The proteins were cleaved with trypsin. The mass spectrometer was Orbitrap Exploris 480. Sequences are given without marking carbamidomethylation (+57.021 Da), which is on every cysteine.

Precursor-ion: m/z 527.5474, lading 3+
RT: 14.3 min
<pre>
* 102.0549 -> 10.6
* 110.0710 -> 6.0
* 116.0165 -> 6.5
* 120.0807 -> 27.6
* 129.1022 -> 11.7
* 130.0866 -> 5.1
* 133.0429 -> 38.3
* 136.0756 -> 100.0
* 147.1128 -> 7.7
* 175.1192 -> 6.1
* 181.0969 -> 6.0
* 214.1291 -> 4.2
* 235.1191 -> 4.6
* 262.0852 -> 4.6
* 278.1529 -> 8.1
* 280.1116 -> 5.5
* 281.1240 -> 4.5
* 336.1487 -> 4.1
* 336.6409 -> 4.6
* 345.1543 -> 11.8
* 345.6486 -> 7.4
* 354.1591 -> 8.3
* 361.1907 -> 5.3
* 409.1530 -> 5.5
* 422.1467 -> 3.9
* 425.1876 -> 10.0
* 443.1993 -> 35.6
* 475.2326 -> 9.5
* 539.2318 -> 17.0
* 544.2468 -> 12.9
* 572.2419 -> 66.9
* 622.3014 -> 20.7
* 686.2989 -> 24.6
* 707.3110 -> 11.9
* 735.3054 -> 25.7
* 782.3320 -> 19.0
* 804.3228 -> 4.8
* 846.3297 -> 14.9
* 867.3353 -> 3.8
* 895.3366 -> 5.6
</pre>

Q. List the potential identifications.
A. GRNDEYCFNM[Oxidation]MK (confidence 0.90); alternatively GRNDEYCFNMM[Oxidation]K (confidence 0.05)
The site of the modification is ambiguous.

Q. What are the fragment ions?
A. y1 (147.1128), y2 (278.1529), y3 (425.1876), y4 (539.2318), y5 (686.2989), y6 (846.3297), b2 (214.1291), b4 (443.1993), b5 (572.2419), b6 (735.3054), b7 (895.3366), y1-H2O (129.1022), y1-NH3 (130.0866), y3-CH4SO (361.1907), y4-CH4SO (475.2326), y5-CH4SO (622.3014), y6-CH4SO (782.3320), a5 (544.2468), a6 (707.3110), a7 (867.3353), NM[Oxidation] internal (262.0852), FNM[Oxidation] internal (409.1530), CFN internal (422.1467), imm. E (102.0549), imm. F (120.0807), imm. C(cam) (133.0429), imm. Y (136.0756)

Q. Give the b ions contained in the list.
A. b2, b4, b5, b6 and b7.

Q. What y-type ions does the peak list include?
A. y1, y2, y3, y4, y5 and y6.